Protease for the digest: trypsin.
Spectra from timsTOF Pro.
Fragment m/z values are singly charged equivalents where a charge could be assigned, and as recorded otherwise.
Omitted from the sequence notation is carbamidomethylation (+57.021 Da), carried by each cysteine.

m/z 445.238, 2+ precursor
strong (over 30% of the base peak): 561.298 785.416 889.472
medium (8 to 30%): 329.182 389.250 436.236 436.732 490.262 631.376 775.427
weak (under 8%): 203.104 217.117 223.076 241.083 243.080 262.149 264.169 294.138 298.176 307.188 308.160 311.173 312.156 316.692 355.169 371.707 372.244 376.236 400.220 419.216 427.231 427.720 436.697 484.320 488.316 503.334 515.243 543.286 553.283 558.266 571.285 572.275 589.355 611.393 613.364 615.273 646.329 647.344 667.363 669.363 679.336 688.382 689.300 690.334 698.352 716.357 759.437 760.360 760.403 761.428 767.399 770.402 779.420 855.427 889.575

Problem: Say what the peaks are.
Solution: 262.149 y(2) +SR; 490.262 y(4) +DL; 561.298 y(5) +A; 775.427 y(6) +K[hydroxyisobutyryl]; 329.182 b(2) +NK[hydroxyisobutyryl]; 400.220 b(3) +A; 515.243 b(4) +D; 543.286 y(5)-H2O; 311.173 b(2)-H2O; 312.156 b(2)-NH3; 436.236 precursor-H2O^2; 436.732 precursor-NH3^2; 889.472 precursor

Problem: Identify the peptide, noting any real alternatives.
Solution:
- NK[hydroxyisobutyryl]ADLSR, probability 90%

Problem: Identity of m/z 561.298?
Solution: Ion y(5) is the peak at m/z 561.298: the last 5 residues (ADLSR), charge 1+.

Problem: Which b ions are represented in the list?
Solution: b2, b3 and b4.

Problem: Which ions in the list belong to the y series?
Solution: y2, y4, y5 and y6.